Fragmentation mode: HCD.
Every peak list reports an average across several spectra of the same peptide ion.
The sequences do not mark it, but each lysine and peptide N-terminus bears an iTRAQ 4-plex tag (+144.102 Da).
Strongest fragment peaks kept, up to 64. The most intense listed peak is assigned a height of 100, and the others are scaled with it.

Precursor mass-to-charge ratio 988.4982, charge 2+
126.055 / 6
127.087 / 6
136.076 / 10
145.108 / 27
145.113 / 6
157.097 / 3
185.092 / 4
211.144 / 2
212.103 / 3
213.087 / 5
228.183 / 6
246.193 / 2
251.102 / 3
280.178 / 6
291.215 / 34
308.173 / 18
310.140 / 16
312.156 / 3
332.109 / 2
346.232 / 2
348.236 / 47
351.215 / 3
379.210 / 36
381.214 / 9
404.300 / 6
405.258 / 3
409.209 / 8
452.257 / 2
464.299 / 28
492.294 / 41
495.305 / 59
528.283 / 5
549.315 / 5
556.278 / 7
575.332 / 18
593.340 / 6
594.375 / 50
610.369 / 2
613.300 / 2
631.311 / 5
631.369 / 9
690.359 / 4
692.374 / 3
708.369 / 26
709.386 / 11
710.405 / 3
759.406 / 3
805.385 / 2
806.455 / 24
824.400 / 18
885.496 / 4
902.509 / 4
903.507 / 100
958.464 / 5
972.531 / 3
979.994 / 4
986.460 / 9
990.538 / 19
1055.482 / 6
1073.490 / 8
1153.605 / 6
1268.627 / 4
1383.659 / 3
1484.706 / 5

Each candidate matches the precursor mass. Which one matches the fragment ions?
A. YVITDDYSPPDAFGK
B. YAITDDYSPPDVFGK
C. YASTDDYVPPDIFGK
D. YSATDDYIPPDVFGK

Answer: B, YAITDDYSPPDVFGK. Per candidate, the matched b and y ions number 4 for A, 19 for B, 5 for C and 10 for D.

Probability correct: 99%
Identified fragments: 136.076 [Imm-Y], 145.108 [cleaved tag], 157.097 [int SP-CO], 185.092 [int SP], 213.087 [int PD], 251.102 [int YS], 280.178 [a1], 291.215 [y1], 308.173 [b1], 310.140 [int PPD], 312.156 [int PDV], 332.109 [int TDD], 348.236 [y2], 351.215 [a2], 379.210 [b2], 409.209 [int PPDV], 452.257 [y7(2+)], 464.299 [a3], 492.294 [b3], 495.305 [y3], 556.278 [int PPDVF], 575.332 [b4-H2O], 593.340 [b4], 594.375 [y4], 613.300 [int PPDVFG], 690.359 [b5-H2O], 692.374 [y5-NH3], 708.369 [b5], 805.385 [b6-H2O], 806.455 [y6], 885.496 [y7-H2O], 903.507 [y7], 958.464 [a7], 972.531 [y8-H2O], 979.994 [prec-NH3(2+)], 986.460 [b7], 990.538 [y8], 1055.482 [b8-H2O], 1073.490 [b8], 1153.605 [y9], 1268.627 [y10], 1383.659 [y11], 1484.706 [y12]